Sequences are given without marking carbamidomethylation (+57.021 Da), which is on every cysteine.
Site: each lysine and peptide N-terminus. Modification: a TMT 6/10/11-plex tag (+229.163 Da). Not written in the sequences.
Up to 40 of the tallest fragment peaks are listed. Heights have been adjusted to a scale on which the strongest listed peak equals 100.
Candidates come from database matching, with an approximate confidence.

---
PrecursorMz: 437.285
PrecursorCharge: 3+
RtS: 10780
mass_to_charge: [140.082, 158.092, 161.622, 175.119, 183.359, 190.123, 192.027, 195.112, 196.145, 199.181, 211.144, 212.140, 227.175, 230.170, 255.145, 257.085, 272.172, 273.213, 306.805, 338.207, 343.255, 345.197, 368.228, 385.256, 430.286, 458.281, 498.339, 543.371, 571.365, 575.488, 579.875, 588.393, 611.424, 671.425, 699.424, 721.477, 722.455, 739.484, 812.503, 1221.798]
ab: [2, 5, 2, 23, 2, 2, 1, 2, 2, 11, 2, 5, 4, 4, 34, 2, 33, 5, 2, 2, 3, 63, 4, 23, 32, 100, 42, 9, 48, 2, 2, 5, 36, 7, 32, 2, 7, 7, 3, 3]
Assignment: DLLQLLLPR
Estimated probability: 0.99
Modifications: only the fixed ones | Elemental formula: C58[13C]4H109N14[15N]O15 | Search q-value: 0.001 | Protein match: Galectin-3-binding protein (LGALS3BP, Q08380) | Residues: 302-310
Fragment annotation: 158.092 [y1-NH3], 175.119 [y1], 199.181 [internal-LL-CO], 211.144 [internal-LP], 227.175 [internal-LL], 230.170 [whole tag], 255.145 [y2-NH3], 272.172 [y2], 345.197 [b1], 368.228 [y3-NH3], 385.256 [y3], 430.286 [a2], 458.281 [b2], 498.339 [y4], 543.371 [a3], 571.365 [b3], 611.424 [y5], 671.425 [a4], 699.424 [b4], 722.455 [y6-NH3], 739.484 [y6], 812.503 [b5]

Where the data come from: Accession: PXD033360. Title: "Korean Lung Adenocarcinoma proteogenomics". Sample origin: Homo sapiens. The sample: material: lung tissue; clinical group: never-smoker lung adenocarcinoma without EGFR or ALK alteration; extract: tryptic peptides, high-pH reversed-phase fraction, global proteome; fraction: 11. Digestion: trypsin. Instrument and fragmentation method: Q Exactive, HCD.